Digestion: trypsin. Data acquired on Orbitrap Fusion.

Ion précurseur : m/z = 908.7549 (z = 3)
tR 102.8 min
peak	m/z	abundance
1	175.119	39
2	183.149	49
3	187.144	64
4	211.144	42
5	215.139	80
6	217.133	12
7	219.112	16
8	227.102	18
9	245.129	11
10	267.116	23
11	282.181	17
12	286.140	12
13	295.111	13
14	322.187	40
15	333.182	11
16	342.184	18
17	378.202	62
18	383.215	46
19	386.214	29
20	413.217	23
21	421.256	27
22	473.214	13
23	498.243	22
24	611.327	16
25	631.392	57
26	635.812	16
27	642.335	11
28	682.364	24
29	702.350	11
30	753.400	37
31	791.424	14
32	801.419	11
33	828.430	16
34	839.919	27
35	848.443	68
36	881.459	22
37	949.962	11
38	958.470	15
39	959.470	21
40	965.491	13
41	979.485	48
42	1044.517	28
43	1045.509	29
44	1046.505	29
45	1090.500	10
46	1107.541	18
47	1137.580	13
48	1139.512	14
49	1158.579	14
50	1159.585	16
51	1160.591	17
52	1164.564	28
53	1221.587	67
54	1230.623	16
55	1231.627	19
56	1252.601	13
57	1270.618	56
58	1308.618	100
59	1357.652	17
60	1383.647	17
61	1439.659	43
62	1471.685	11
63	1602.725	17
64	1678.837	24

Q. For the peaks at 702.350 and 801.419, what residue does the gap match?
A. Gap: 99.069 | Match: valine (V) | Residue mass: 99.068

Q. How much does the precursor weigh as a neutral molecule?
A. 2723.243 Da, calculated as (m/z − 1.00728) × 3.

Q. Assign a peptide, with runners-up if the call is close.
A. FPSVEAAVEC[+57.0215]YNSPEYQAALDHAR
Estimated probability: 0.90
Next best: -

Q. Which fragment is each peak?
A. y1 (175.119), y3 (383.215), y4 (498.243), y5 (611.327), y6 (682.364), y7 (753.400), y8 (881.459), y9 (1044.517), y11 (1270.618), y11++ (635.812), y12 (1357.652), y13 (1471.685), b2 (245.129), b7 (702.350), b8 (801.419), y11-H2O (1252.601), b4-H2O (413.217), a2 (217.133)
Probable co-eluting peptide: TLYMSGGQMGC[+57.0215]PIVFR/2 at m/z 908.93, with b2 (215.139), y2 (322.187), b3 (378.202), y3 (421.256), y5 (631.392), y6 (791.424), y7 (848.443), y8 (979.485), y9 (1107.541), y10 (1164.564), y11 (1221.587), y12 (1308.618), y13 (1439.659), y14 (1602.725)